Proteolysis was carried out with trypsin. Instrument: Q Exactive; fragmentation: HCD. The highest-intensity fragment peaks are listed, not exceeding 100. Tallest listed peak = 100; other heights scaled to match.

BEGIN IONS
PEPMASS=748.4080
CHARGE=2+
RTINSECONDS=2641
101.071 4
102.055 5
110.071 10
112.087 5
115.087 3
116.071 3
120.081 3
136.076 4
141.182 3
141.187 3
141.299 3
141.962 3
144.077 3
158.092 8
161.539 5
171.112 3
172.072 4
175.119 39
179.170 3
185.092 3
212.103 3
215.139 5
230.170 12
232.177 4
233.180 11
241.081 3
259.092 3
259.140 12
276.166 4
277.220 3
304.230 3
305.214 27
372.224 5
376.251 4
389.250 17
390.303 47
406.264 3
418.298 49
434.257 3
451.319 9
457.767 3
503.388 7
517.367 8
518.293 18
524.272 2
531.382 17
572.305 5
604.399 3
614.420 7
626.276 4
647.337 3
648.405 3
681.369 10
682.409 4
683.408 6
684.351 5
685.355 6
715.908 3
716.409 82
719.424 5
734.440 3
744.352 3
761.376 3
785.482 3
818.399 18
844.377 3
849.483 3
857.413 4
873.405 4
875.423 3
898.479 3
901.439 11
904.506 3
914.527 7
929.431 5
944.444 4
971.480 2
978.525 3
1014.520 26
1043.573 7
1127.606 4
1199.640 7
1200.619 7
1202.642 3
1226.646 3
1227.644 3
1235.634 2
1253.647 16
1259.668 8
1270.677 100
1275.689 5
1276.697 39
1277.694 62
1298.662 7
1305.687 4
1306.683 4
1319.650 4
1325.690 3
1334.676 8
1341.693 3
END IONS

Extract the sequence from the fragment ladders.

Neutral precursor mass: 1494.801 Da, from m/z 748.4080 at charge 2+.

y series, read from the C-terminus, beginning at water plus a proton (19.018):
y1 175.119: +156.101 = R
y2 276.166: +101.047 = T
y3 389.250: +113.084 = L/I
y4 518.293: +129.043 = E
y5 647.337: +129.044 = E
y6 761.376: +114.039 = N
y7 818.399: +57.023 = G
Beyond the last y ion, up to the whole peptide (MH+): 677.41 = a gap that this step does not resolve

Start at 1.007 (a proton) and follow the b series from the N-terminus:
b1 418.298: +417.291 = L/I with the terminal +304.21
b2 531.382: +113.084 = L/I
b? 849.483: +318.101 = a gap that this step does not resolve
b? 978.525: +129.042 = E

b 531.382 plus y 818.399 differs from the neutral mass plus two protons by 147.04 = M(+15.99)

The spectrum is assigned to [+304.2071]-ILM[+15.9949]GNEELTR, calculated mass 1494.804 Da. Caveat: nothing in these steps tells L from I.

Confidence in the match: 99%
Labelled peaks: 175.119 y1 | 276.166 y2 | 389.250 y3 | 518.293 y4 | 647.337 y5 | 761.376 y6 | 818.399 y7 | 418.298 b1 | 531.382 b2 | 849.483 b5 | 978.525 b6 | 158.092 y1-NH3 | 259.140 y2-NH3 | 372.224 y3-NH3 | 744.352 y6-NH3 | 901.439 y8-CH4SO | 1014.520 y9-CH4SO | 614.420 b3-CH4SO | 785.482 b5-CH4SO | 914.527 b6-CH4SO | 1043.573 b7-CH4SO | 1202.642 b8-H2O | 390.303 a1 | 503.388 a2 | 716.409 precursor-CH4SO++ | 102.055 imm. E | 112.087 imm. R-NH3 | 305.214 intact tag